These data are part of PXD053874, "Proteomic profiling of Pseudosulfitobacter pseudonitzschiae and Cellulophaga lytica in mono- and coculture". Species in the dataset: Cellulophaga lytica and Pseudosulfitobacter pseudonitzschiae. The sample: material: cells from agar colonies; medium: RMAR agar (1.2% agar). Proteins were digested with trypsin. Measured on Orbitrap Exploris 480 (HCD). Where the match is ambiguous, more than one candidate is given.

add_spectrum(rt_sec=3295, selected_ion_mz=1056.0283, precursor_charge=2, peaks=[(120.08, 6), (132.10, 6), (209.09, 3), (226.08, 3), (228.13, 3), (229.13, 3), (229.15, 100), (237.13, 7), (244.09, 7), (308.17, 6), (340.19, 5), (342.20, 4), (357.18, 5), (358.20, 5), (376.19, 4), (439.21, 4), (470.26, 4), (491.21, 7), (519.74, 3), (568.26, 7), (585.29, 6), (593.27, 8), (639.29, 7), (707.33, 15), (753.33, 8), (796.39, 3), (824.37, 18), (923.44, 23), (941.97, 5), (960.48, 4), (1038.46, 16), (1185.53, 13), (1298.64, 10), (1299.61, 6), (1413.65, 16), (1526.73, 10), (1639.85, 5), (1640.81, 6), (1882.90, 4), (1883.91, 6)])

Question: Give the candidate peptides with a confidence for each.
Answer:
* VHAMEANAVDFLDLLNEPL (99%)

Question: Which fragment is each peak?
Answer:
* 120.08 = immonium F
* 132.10 = y1
* 226.08 = int(NE-18)
* 228.13 = int(LN)
* 229.15 = y2
* 237.13 = b2
* 244.09 = int(NE)
* 308.17 = b3
* 340.19 = y3-18
* 342.20 = int(LDL)
* 357.18 = int(LNE)
* 358.20 = y3
* 376.19 = int(DFL)
* 439.21 = b4
* 470.26 = int(LLNE)
* 491.21 = int(DFLD)
* 519.74 = b10^2
* 568.26 = b5
* 593.27 = b11^2
* 639.29 = b6
* 707.33 = b13^2
* 753.33 = b7
* 824.37 = b8
* 923.44 = b9
* 1038.46 = b10
* 1185.53 = b11
* 1413.65 = b13
* 1526.73 = b14
* 1882.90 = b17
* 1883.91 = b17 isotope

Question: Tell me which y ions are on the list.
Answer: y1, y2 and y3.

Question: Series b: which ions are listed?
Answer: b2, b3, b4, b5, b6, b7, b8, b9, b10, b11, b13, b14 and b17.

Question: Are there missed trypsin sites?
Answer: No missed cleavages.

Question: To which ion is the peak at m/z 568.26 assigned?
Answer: m/z 568.26 is b5: the first 5 residues (VHAME), charge 1+.